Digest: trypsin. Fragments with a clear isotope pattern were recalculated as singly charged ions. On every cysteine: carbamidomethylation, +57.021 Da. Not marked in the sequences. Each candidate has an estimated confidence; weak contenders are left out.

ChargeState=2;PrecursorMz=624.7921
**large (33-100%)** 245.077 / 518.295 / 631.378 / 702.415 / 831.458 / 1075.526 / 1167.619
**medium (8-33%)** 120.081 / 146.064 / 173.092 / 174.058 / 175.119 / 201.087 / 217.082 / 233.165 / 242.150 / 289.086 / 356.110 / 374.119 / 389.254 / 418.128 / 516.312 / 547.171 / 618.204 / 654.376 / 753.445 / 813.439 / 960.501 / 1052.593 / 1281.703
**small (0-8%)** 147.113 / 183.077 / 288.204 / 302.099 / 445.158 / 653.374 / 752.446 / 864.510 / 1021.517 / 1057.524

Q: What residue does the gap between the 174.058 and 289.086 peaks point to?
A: Gap: 115.028 | Match: aspartate (D) | Residue mass: 115.027

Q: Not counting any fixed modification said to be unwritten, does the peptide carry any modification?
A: Yes, the peptide is modified: acetylation on the N-terminus.

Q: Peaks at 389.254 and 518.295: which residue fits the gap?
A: gap=129.041; residue=glutamate (E); residue mass=129.043

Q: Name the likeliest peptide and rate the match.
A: (ac)-MDEEAIETIR (very high, 99%)

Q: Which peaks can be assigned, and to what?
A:
- 175.119: y1
- 288.204: y2
- 389.254: y3
- 518.295: y4
- 631.378: y5
- 702.415: y6
- 831.458: y7
- 960.501: y8
- 1075.526: y9
- 174.058: b1
- 289.086: b2
- 418.128: b3
- 547.171: b4
- 618.204: b5
- 1057.524: y9-18
- 146.064: a1
- 173.092: EA-28 internal
- 183.077: EA-18 internal
- 201.087: EA internal
- 217.082: DE-28 internal
- 245.077: DE internal
- 356.110: DEE-18 internal
- 374.119: DEE internal
- 445.158: DEEA internal

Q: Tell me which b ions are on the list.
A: b1, b2, b3, b4 and b5.

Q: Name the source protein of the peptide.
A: Uncharacterized protein LOC113498762 (LOC113498762, A0A7E5W2H5, Trichoplusia ni), residues 1 to 10.